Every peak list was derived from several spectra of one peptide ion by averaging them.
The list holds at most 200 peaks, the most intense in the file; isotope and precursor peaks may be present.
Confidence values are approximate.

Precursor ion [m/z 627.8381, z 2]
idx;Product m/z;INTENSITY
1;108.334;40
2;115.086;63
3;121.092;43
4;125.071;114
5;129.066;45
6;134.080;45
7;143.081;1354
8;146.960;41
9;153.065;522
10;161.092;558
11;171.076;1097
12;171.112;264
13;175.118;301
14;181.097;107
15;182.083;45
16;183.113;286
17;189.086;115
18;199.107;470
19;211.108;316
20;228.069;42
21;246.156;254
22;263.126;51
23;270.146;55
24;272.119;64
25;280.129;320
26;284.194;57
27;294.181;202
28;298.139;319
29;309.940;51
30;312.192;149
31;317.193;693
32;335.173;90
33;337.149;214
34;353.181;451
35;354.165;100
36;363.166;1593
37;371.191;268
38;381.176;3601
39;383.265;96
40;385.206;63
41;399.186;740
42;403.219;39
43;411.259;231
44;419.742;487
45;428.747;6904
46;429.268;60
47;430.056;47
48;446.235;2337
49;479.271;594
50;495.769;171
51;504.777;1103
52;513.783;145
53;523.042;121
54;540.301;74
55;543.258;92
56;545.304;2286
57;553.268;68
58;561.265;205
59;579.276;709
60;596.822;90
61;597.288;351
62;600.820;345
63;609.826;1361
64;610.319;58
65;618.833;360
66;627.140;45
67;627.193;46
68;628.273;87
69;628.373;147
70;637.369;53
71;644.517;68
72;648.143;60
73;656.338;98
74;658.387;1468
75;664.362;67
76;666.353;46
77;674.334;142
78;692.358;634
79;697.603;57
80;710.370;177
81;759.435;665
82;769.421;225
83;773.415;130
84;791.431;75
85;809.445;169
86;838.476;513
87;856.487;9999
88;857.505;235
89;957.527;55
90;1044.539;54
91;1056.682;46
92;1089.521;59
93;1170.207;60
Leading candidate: Q[Gln->pyro-Glu]VSTPTLVEAAR
Posterior probability: 0.99
Could also be: none close
Modifications: cyclisation to pyroglutamate on Q1; Elemental formula: C54H91N15O19; Cleavages seen: 10 of 11; Taxon: Mus musculus; Order not shown by the fragments: Q1-V2
Fragment matches:
AA-CO internal	115.09
AA internal	143.08
ST-CO internal	161.09
ST-H2O internal	171.08
TP-CO internal	171.11
y1	175.12
TP-H2O internal	181.10
a2	183.11
ST internal	189.09
TP internal	199.11
b2	211.11
y2	246.16
a3	270.15
EAA internal	272.12
b3-H2O	280.13
PTL-H2O internal	294.18
b3	298.14
PTL internal	312.19
y3	317.19
a4	371.19
b4-H2O	381.18
VSTP internal	385.21
b4	399.19
PTLV internal	411.26
y8-H2O 2+	419.74
y8 2+	428.75
y4	446.24
y9 2+	479.27
y10-H2O 2+	513.78
PTLVE internal	540.30
y5	545.30
b6-H2O	579.28
b6	597.29
precursor-H2O 2+	618.83
y6	658.39
b7-H2O	692.36
b7	710.37
y7	759.44
b8-H2O	791.43
b8	809.45
y8-H2O	838.48
y8	856.49
y8 M+1	857.51
y9	957.53

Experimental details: Species: Mus musculus. The spectra were recorded with HCD fragmentation.